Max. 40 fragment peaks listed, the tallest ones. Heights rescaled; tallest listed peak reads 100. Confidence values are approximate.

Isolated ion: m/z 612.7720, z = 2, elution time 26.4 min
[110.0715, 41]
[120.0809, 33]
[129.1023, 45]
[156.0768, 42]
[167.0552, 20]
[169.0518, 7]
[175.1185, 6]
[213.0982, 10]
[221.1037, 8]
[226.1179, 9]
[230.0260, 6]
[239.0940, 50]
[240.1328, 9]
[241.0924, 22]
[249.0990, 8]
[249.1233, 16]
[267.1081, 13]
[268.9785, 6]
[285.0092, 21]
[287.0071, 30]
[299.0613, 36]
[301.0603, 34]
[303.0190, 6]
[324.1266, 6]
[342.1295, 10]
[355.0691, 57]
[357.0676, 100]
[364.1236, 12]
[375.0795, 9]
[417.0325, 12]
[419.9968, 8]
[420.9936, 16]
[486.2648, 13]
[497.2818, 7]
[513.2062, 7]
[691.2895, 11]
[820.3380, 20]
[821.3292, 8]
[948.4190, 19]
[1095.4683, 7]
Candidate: FEKEEEEER
Probability: 0.90
Mods: none; Molecular formula: C51H77N13O22; Mass error: -0.9 ppm; Explained intensity: 13%; Bonds covered: 4 of 8; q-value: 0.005; Measured neutral mass: 1223.529 Da
Annotation: y1 175.1185, y5 691.2895, y6 820.3380, y7 948.4190, a2 249.1233, immonium F 120.0809

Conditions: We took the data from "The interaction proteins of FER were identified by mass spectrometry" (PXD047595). Taxonomy: Arabidopsis thaliana. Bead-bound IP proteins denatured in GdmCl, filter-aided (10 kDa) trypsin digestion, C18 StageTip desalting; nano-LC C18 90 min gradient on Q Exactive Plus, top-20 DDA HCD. Recorded for this sample: genotype: FER-GFP transgenic; treatment: FER-GFP pull-down. The protease here was trypsin. Acquired on Q Exactive Plus with HCD.